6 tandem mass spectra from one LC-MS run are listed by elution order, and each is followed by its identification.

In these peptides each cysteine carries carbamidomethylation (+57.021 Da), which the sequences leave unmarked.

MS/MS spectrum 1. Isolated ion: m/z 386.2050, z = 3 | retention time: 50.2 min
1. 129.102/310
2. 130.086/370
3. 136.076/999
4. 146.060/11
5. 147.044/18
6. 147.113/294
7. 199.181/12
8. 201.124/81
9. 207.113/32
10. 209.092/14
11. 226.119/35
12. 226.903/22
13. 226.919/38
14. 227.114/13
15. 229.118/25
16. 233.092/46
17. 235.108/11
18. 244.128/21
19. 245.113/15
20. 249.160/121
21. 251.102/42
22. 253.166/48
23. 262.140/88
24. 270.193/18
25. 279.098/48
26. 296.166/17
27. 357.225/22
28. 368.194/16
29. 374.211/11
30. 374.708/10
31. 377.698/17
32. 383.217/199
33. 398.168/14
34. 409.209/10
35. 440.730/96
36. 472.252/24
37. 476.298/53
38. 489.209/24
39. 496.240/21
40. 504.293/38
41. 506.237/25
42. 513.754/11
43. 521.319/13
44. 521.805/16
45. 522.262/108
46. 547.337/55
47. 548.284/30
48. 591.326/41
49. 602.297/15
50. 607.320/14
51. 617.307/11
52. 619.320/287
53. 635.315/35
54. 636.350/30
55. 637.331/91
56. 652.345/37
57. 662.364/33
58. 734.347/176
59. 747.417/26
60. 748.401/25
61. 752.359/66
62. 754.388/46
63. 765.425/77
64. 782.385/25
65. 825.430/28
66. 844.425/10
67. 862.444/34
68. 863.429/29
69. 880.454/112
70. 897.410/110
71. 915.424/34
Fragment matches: Imm-Y at 136.076, y1-NH3 at 130.086, y1-H2O at 129.102, y1 at 147.113, y6^2 at 383.217, a2 at 249.160, y7 at 880.454, y8^2 at 522.262, y7^2 at 440.730, y2 at 262.140, int(DL-CO) at 201.124, y6 at 765.425, int(YD) at 279.098, int(YD-CO) at 251.102, int(LRSF) at 504.293, y5 at 652.345, y5-NH3 at 635.315, y7-H2O at 862.444, int(SF-CO) at 207.113, int(YDLR) at 548.284, y7-NH3 at 863.429, y6-H2O at 747.417, int(RSFD) at 506.237, b6 at 748.401, int(DL) at 229.118, int(DLRS) at 472.252, int(LRS) at 357.225, y4 at 496.240, y2-H2O at 244.128, int(LR) at 270.193, y2-NH3 at 245.113, y8-NH3^2 at 513.754, y6-H2O^2 at 374.211, int(SF) at 235.108, y3 at 409.209, b6^2 at 374.708
Candidate peptides: {"LYDLRSFDK": "99%"}
Formula: C53H81N13O16
Theoretical neutral mass: 1155.5924 Da
Intensity explained: 70%
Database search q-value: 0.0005
Precursor neutral mass: 1155.593 Da

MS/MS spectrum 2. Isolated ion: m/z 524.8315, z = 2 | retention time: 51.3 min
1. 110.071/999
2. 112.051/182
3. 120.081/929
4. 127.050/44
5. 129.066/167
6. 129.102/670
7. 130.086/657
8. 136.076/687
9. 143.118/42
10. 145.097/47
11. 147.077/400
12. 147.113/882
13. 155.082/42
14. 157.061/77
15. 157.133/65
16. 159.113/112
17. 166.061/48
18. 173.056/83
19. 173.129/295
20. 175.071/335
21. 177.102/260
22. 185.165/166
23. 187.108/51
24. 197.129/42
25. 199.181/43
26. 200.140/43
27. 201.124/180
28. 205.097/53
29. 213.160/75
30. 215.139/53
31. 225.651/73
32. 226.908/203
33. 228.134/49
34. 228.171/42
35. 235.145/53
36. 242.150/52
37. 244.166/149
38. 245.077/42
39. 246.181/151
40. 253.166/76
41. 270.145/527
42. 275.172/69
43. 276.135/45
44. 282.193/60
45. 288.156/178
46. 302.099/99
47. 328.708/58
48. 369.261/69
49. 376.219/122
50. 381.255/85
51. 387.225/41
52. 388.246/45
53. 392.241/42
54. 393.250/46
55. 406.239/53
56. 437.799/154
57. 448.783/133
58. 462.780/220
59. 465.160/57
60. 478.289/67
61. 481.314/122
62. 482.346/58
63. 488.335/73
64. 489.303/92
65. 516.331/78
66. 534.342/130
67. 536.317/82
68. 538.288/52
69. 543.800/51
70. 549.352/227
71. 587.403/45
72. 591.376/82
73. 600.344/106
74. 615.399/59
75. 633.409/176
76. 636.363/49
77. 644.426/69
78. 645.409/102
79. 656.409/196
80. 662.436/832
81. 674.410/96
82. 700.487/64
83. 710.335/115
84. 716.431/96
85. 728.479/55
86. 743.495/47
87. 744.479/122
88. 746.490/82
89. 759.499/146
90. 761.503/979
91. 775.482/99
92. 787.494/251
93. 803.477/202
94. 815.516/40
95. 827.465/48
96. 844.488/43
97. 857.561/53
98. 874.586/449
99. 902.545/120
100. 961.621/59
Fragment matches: y6 at 761.503, Imm-F at 120.081, y1 at 147.113, y5 at 662.436, y1-H2O at 129.102, y1-NH3 at 130.086, b3-H2O at 270.145, y7 at 874.586, a2 at 147.077, b2 at 175.071, int(SL-CO) at 173.129, y4 at 549.352, b7 at 803.477, b6 at 656.409, int(SL) at 201.124, b3 at 288.156, int(LV-CO) at 185.165, y7^2 at 437.799, y2 at 246.181, y6-NH3 at 744.479, y3-NH3 at 376.219, y8^2 at 481.314, b8 at 902.545, y5-NH3 at 645.409, a7 at 775.482, y6^2 at 381.255, int(VLRF) at 516.331, b2-H2O at 157.061, int(LV) at 213.160, int(VLR) at 369.261, y8 at 961.621, int(LVLR) at 482.346, b6^2 at 328.708, y7-NH3 at 857.561, y3 at 393.250, y2-H2O at 228.171, b4 at 387.225
Candidate peptides: {"SSLVLRFVK": "99%"}
Formula: C49H85N13O12
Theoretical neutral mass: 1047.6441 Da
Intensity explained: 59%
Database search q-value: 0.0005
Precursor neutral mass: 1047.648 Da

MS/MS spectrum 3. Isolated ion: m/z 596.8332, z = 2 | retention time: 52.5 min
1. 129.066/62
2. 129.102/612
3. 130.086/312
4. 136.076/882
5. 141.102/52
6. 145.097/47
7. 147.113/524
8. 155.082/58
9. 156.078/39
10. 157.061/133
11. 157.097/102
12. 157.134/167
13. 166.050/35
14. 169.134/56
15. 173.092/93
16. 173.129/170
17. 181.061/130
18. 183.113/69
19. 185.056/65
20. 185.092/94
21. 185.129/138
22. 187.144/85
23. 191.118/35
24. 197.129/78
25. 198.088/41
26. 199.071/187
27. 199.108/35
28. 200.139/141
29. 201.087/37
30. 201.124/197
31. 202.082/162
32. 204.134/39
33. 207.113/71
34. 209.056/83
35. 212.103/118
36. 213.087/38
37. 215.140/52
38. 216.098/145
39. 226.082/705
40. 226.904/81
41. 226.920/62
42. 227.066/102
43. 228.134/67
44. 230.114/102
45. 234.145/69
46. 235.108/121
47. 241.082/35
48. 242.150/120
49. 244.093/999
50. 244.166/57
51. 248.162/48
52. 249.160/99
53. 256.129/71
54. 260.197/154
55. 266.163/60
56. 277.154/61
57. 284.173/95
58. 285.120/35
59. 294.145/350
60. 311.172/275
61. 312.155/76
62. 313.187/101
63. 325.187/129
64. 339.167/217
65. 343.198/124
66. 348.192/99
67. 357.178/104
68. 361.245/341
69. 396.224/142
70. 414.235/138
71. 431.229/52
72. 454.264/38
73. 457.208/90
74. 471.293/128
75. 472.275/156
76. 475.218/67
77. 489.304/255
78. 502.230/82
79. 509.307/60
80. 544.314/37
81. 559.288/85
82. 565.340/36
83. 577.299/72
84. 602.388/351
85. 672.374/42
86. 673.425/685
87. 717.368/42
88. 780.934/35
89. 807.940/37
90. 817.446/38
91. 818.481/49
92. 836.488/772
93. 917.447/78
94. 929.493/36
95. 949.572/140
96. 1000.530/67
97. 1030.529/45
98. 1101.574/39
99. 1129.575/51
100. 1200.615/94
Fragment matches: b2 at 244.093, Imm-Y at 136.076, y7 at 836.488, b2-H2O at 226.082, y6 at 673.425, y1-H2O at 129.102, y1 at 147.113, y5 at 602.388, y3 at 361.245, y1-NH3 at 130.086, y4 at 489.304, b3-H2O at 339.167, int(AI-CO) at 157.134, y4-NH3 at 472.275, y2 at 260.197, a2 at 216.098, int(NI-CO) at 200.139, y8 at 949.572, int(AIQT) at 414.235, int(AI) at 185.129, int(IQT-H2O) at 325.187, y4-H2O at 471.293, int(IQT) at 343.198, int(YA) at 235.108, int(IQ) at 242.150, int(QT-H2O) at 212.103, b3 at 357.178, int(QT) at 230.114, b2-NH3 at 227.066, int(AIQ) at 313.187, int(IY-CO) at 249.160, int(IYA) at 348.192, int(TL-CO) at 187.144, b4-H2O at 502.230, int(TL-H2O) at 197.129, int(YA-CO) at 207.113, int(NI) at 228.134, int(IY) at 277.154, int(TL) at 215.140, y7-H2O at 818.481
Candidate peptides: {"ENIYAIQTLK": "99%"}
Formula: C54H89N13O17
Theoretical neutral mass: 1191.6499 Da
Intensity explained: 68%
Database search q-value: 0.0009
Precursor neutral mass: 1191.652 Da

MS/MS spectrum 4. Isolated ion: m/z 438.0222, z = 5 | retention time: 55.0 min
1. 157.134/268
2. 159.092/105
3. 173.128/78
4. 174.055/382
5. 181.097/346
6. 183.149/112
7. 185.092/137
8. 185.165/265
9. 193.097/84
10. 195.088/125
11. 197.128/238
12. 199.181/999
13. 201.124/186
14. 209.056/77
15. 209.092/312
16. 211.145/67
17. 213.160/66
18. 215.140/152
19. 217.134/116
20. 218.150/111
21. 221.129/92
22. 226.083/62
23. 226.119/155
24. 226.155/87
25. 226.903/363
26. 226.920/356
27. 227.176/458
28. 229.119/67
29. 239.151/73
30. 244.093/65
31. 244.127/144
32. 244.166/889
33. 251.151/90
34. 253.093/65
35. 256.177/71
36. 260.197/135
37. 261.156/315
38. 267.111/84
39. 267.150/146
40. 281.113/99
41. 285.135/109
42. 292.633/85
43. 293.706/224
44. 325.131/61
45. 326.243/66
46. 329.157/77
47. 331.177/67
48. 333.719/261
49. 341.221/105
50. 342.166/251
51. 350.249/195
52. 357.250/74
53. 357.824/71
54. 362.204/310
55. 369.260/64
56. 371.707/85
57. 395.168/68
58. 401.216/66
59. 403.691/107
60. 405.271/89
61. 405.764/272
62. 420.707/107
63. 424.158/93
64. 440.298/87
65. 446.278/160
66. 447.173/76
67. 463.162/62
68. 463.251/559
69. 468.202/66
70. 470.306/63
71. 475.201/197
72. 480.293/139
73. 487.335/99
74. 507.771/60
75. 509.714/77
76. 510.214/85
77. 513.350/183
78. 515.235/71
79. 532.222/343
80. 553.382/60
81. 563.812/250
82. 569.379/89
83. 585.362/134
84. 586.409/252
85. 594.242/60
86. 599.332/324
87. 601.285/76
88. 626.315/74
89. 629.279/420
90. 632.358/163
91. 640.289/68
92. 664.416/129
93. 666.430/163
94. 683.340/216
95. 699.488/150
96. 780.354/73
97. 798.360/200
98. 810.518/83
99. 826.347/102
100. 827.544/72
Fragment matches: b9-H2O^2 at 532.222, b2-H2O at 209.092, y7-NH3^2 at 405.764, y5 at 586.409, y5^2 at 293.706, b8-H2O^2 at 475.201, y6^2 at 350.249, y2-NH3 at 201.124, y6 at 699.488, y2 at 218.150, y4 at 487.335, y5-NH3 at 569.379, y7-NH3 at 810.518, y7 at 827.544, b5-H2O at 640.289, y4-NH3 at 470.306
Candidate peptides: {"EPFFHGHDNYDQLVRIAK": "90%"}
Formula: C100H144N28O28
Theoretical neutral mass: 2185.0705 Da
Intensity explained: 17%
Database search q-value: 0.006
Precursor neutral mass: 2185.075 Da

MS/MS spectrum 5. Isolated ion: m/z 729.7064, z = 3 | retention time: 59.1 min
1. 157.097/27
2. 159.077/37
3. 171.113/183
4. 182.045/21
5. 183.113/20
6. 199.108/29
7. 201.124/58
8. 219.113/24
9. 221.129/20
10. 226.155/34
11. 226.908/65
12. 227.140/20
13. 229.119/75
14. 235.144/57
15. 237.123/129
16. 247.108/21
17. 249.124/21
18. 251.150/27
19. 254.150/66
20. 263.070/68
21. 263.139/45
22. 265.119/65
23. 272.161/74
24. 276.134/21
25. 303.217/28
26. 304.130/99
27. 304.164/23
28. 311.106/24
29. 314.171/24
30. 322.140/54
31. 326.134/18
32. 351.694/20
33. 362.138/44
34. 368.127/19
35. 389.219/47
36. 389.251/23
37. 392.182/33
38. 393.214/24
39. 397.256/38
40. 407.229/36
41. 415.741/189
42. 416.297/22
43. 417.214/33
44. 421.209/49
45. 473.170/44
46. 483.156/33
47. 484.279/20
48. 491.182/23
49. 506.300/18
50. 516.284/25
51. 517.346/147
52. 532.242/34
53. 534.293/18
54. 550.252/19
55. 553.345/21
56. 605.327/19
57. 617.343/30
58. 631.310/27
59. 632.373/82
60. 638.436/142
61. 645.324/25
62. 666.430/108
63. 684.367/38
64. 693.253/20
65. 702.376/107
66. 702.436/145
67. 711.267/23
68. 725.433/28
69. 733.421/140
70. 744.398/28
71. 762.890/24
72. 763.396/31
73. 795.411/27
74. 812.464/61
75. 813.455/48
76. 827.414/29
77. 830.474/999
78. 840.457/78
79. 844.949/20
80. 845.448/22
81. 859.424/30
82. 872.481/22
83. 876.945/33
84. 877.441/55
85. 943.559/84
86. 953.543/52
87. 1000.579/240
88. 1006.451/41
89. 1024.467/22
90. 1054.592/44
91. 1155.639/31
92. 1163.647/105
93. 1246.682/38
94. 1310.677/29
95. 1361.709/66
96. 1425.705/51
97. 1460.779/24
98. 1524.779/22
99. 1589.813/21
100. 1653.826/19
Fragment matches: y7 at 830.474, y9 at 1000.579, y7^2 at 415.741, b2 at 171.113, y4 at 517.346, y6 at 733.421, int(TY-CO) at 237.123, y10 at 1163.647, int(GTY-H2O) at 304.130, y8 at 943.559, y5 at 632.373, int(VE) at 229.119, b3 at 272.161, int(DM(ox)) at 263.070, y12-CH4SO at 1361.709, b3-H2O at 254.150, int(TY) at 265.119, y7-H2O at 812.464, int(VE-CO) at 201.124, int(YV-CO) at 235.144, y15^2 M+1 at 877.441, int(GTY) at 322.140, y12 at 1425.705, int(GTYV) at 421.209, y7-NH3 at 813.455, int(YV) at 263.139, int(VDM(ox)) at 362.138, b9-H2O at 1006.451, y11-CH4SO at 1246.682, int(PTDTIR) at 684.367, int(GT) at 159.077, y7-NH3^2 at 407.229, int(DM(ox)YG) at 483.156, int(YVE) at 392.182, y15^2 at 876.945, b4-H2O at 417.214, y13^2 M+1 at 763.396, b8-H2O at 859.424, int(PT) at 199.108, y14^2 at 827.414, y11 at 1310.677, y2 at 303.217, b7-H2O at 744.398, y14-CH4SO^2 at 795.411, b5-H2O at 516.284, b6-H2O at 645.324, y13-CH4SO at 1460.779, y13^2 at 762.890, int(M(ox)Y) at 311.106, int(EVDM(ox)) at 491.182, b9 at 1024.467, y13 at 1524.779, y15-CH4SO^2 M+1 at 845.448, y3 at 416.297, y14-CH4SO at 1589.813, int(TY-H2O) at 247.108, y15-CH4SO^2 at 844.949, int(M(ox)YG) at 368.127, y14 at 1653.826, b5 at 534.293, a5 at 506.300
Candidate peptides: {"IGTYVEVDM(ox)YGLPTDTIRK": "99%"}
Formula: C97H155N23O32S
Theoretical neutral mass: 2186.0929 Da
Intensity explained: 74%
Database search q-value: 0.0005
Precursor neutral mass: 2186.097 Da

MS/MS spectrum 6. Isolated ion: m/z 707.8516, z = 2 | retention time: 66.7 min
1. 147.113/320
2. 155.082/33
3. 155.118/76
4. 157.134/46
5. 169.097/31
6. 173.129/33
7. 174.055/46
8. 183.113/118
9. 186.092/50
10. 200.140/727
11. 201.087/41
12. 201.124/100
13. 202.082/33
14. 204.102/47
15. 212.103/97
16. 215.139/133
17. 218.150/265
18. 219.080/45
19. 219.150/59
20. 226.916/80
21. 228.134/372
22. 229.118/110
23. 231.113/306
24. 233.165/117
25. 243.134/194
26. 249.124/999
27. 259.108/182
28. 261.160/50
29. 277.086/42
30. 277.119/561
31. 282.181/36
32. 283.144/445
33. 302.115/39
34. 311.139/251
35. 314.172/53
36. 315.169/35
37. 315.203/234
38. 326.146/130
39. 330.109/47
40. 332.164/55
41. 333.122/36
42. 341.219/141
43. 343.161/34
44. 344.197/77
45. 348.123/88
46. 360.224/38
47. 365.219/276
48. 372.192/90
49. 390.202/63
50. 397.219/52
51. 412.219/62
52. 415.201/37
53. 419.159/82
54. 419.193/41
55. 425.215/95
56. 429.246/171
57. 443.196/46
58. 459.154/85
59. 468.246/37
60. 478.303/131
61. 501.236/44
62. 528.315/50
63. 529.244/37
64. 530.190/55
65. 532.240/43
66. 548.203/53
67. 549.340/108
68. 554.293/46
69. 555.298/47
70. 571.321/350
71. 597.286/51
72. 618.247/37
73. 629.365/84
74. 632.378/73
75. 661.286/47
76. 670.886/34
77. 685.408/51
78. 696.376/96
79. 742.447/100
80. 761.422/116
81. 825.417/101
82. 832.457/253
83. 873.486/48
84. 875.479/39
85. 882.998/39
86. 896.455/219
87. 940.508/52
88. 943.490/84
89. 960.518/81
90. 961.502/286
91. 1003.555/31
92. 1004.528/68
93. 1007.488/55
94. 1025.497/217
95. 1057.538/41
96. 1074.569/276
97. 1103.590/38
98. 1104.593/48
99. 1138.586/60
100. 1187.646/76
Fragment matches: a2 at 249.124, y2-H2O at 200.140, b2 at 277.119, y1 at 147.113, y9-CH4SO at 961.502, y3 at 365.219, y2 at 218.150, y8-CH4SO at 832.457, y8 at 896.455, y9 at 1025.497, b2-H2O at 259.108, y4 at 478.303, y7-CH4SO at 761.422, y5 at 549.340, y7 at 825.417, y2-NH3 at 201.124, y6 at 696.376, b3-H2O at 372.192, int(AEM(ox)) at 348.123, int(AEM(ox)A) at 419.159, y6-CH4SO at 632.378, b3 at 390.202, y10 at 1138.586, y9-H2O at 1007.488, int(M(ox)AL) at 332.164, int(IEA) at 314.172, b4-H2O at 501.236
Candidate peptides: {"EFIEAEM(ox)ALFAK": "99%"}
Formula: C65H99N13O20S
Theoretical neutral mass: 1413.6850 Da
Intensity explained: 47%
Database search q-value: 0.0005
Precursor neutral mass: 1413.689 Da

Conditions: The peptides come from proteins digested with trypsin. The measurements used Orbitrap Exploris 480 as the mass spectrometer and HCD for fragmentation.